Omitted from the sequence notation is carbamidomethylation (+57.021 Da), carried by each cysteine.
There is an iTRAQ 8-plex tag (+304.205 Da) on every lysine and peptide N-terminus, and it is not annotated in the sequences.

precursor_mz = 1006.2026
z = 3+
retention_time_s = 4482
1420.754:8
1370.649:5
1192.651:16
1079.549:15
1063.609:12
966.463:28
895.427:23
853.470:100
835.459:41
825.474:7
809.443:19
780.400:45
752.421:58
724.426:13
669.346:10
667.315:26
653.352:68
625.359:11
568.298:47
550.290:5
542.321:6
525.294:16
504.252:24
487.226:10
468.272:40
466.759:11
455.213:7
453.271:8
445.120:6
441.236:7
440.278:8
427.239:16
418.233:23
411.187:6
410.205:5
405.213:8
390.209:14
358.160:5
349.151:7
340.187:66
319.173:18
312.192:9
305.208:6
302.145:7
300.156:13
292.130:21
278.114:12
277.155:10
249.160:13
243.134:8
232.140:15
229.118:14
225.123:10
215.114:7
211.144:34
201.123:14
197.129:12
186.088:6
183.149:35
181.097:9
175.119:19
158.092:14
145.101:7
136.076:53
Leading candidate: YGQVTPLEIDILYQLADLYNASGR
Est. probability: 0.99
PTMs: only the fixed ones | Formula: C130[13C]7H214N33[15N]O42 | Theoretical neutral mass: 3015.5860 Da | Precursor mass error: -0.0 ppm | Intensity explained: 88% | Bonds covered: 18 of 23 | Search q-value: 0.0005 | From protein: Solute carrier family 25 member 12 (Slc25a12, A0A8W1B2M1) | Position in protein: 260-283
Peak annotations:
136.076 imm. Y
158.092 y1-NH3
175.119 y1
183.149 internal PL-CO
186.088 internal GQ
201.123 internal VT
211.144 internal PL
215.114 y2-NH3
225.123 internal LE-H2O
229.118 internal ID
232.140 y2
243.134 internal LE
249.160 internal LY-CO
277.155 internal LY
278.114 internal YN
292.130 internal YQ
300.156 internal LAD
302.145 y3-NH3
305.208 tag ion
312.192 internal TPL
319.173 y3
340.187 internal PLE
349.151 internal YNA
358.160 internal EID
390.209 y4
405.213 internal LYQ
440.278 a1
441.236 internal TPLE
453.271 internal PLEI
468.272 b1
487.226 y5-NH3
504.252 y5
525.294 b2
568.298 internal PLEID
625.359 a3
653.352 b3
667.315 y6
724.426 a4
752.421 b4
780.400 y7
825.474 a5
835.459 b5-H2O
853.470 b5
895.427 y8
966.463 y9
1063.609 b7
1079.549 y10
1192.651 b8
1420.754 b10

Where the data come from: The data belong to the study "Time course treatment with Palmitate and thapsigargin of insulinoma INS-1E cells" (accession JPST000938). The sample is from Rattus rattus. Recorded for this sample: material: INS-1E insulinoma cells; strain: INS-1E. The sample was digested using trypsin. Fragmentation: HCD; instrument: LTQ Orbitrap Velos.